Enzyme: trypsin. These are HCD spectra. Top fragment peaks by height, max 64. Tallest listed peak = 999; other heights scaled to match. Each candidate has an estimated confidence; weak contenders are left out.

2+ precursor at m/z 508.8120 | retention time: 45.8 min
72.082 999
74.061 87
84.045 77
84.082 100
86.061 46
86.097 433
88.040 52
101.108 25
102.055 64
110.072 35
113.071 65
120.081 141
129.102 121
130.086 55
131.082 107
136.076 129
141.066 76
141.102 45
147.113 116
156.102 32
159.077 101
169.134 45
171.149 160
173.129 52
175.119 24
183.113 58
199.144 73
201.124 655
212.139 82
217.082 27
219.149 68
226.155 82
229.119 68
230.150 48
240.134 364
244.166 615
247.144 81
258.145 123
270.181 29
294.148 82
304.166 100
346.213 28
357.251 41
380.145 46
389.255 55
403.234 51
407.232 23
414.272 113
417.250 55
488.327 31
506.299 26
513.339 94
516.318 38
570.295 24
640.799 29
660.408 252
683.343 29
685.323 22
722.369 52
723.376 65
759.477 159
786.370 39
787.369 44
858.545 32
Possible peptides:
1) GTVVFVGLPK (near certain, 99%)
Monoisotopic mass: 1015.6066 Da; Backbone bonds with an ion: 8 of 9; Order not shown by the fragments: G1-T2
Fragment ions:
72.082 imm(V)
74.061 imm(T)
84.082 imm(K-NH3)
86.097 imm(L/I)
101.108 imm(K)
120.081 imm(F)
129.102 y1-H2O
130.086 y1-NH3
131.082 a2
141.066 b2-H2O
147.113 y1
159.077 b2
171.149 int(VV-CO)
173.129 int(TV-CO)
183.113 int(TV-H2O)
199.144 int(VV)
201.124 int(TV)
219.149 int(VF-CO)
226.155 y2-H2O
230.150 a3
240.134 b3-H2O
244.166 y2
247.144 int(VF)
258.145 b3
270.181 int(VGL)
304.166 int(FVG)
346.213 int(VVF)
357.251 y3
403.234 int(VFVG)
414.272 y4
417.250 int(FVGL)
513.339 y5
660.408 y6
759.477 y7
858.545 y8